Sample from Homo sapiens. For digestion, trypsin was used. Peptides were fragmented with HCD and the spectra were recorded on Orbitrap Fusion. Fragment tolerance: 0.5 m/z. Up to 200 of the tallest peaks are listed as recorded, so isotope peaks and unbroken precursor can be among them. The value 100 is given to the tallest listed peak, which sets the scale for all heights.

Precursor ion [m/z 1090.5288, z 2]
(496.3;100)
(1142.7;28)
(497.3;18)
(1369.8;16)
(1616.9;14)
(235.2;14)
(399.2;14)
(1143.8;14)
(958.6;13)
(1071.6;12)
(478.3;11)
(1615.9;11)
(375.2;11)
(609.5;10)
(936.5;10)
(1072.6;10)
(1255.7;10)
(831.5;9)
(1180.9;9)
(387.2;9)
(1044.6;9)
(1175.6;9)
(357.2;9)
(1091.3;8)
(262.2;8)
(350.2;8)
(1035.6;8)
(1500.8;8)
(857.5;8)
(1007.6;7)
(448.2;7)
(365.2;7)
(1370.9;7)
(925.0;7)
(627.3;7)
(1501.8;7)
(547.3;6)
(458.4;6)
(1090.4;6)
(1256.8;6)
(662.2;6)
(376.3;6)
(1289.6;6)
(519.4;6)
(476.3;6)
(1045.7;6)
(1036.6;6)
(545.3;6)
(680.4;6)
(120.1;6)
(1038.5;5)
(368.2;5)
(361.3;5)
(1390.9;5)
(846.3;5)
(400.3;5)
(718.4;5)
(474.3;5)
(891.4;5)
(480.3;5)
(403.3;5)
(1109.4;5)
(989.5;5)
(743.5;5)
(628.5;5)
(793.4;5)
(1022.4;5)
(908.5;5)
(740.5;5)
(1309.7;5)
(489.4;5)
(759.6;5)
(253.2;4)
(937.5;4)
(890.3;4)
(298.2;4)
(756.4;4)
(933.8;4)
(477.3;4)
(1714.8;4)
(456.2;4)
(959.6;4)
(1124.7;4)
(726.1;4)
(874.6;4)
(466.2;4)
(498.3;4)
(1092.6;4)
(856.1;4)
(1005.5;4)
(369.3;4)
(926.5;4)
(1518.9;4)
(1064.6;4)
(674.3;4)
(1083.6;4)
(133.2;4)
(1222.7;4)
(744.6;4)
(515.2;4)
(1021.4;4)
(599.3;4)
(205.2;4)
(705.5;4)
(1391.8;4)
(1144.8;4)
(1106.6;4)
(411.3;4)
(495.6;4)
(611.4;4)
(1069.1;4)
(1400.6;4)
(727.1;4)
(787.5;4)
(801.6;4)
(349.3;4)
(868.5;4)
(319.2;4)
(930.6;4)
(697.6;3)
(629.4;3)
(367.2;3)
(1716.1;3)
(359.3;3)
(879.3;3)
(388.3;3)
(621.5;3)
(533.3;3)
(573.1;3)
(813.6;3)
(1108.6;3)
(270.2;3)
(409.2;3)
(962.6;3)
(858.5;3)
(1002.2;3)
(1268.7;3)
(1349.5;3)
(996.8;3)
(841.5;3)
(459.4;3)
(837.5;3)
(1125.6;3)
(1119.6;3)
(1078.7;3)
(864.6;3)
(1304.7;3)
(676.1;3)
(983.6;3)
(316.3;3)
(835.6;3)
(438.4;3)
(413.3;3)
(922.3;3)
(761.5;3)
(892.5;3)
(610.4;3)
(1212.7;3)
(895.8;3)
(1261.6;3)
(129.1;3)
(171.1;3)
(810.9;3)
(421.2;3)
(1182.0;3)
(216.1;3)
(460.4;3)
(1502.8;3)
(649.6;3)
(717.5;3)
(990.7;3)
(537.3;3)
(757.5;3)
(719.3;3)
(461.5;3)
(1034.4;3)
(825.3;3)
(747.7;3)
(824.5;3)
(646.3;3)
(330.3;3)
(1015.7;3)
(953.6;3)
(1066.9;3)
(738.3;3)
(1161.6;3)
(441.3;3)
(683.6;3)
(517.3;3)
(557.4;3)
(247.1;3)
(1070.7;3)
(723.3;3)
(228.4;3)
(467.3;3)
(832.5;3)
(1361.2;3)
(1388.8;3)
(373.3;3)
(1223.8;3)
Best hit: FGC[+57.0215]TVDMNIALTTFIPHDK
Confidence: firm
Not ruled out: nothing close
Chemical formula: C97H150N24O29S2; Calculated mass: 2179.0442 Da; Mass error: -0.5 ppm; Backbone bonds with an ion: 16 of 18; Protein match: Glycogen debranching enzyme (AGL, P35573); Position in protein: 344-362
Peak labels:
y1-H2O 129.1
b2 205.2
y2 262.2
b3 365.2
y3 399.2
y3 13C 400.3
b4-H2O 448.2
b4 466.2
y4-H2O 478.3
y4 496.3
y4 13C 497.3
a5 537.3
b5-H2O 547.3
y5 609.5
y5 13C 610.4
b6 680.4
y6 756.4
b7-H2O 793.4
y7 857.5
y7 13C 858.5
y8 958.6
y8 13C 959.6
b9 1038.5
y9 1071.6
y9 13C 1072.6
y10-H2O 1124.7
y10 1142.7
y10 13C 1143.8
b11 1222.7
b11 13C 1223.8
y11 1255.7
y11 13C 1256.8
y12 1369.8
y12 13C 1370.9
y13 1500.8
y13 13C 1501.8
y14 1615.9